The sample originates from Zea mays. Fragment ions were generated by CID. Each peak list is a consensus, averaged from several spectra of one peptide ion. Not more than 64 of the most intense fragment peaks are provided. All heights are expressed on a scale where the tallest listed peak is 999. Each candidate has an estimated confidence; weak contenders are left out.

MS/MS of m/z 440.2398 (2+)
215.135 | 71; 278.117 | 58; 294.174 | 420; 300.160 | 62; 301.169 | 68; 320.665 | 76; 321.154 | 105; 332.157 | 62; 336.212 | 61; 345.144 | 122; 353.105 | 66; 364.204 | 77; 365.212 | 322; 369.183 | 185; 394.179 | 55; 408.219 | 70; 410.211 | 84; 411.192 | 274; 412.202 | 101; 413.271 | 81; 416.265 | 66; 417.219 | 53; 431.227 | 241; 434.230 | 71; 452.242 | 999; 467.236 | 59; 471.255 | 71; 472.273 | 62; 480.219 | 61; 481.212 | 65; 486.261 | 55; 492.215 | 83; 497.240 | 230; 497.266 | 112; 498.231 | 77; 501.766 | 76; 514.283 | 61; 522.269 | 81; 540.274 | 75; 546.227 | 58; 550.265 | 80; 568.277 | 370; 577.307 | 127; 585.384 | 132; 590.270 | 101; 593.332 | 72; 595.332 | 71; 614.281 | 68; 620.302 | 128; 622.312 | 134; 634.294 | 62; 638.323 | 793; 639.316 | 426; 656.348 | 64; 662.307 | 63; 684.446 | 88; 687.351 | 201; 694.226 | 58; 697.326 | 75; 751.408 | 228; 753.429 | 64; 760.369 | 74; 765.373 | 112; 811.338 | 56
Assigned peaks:
294.174 y2 +FK
365.212 y3 +A
452.242 y4 +S
638.323 y5 +W
751.408 y6 +L
434.230 y4-H2O
620.302 y5-H2O
410.211 b3-H2O
411.192 b3-NH3
497.240 b4-H2O
498.231 b4-NH3
568.277 b5-H2O
431.227 prec-H2O++
345.144 int(WSA)
492.215 int(WSAF)
412.202 b3-NH3 13C
639.316 y5 13C
Suggested sequence: QLWSAFK
Reliability: 99%
Other candidates: nothing close
Calculated mass: 878.4650 Da; Residues whose order the peaks leave open: F6-K7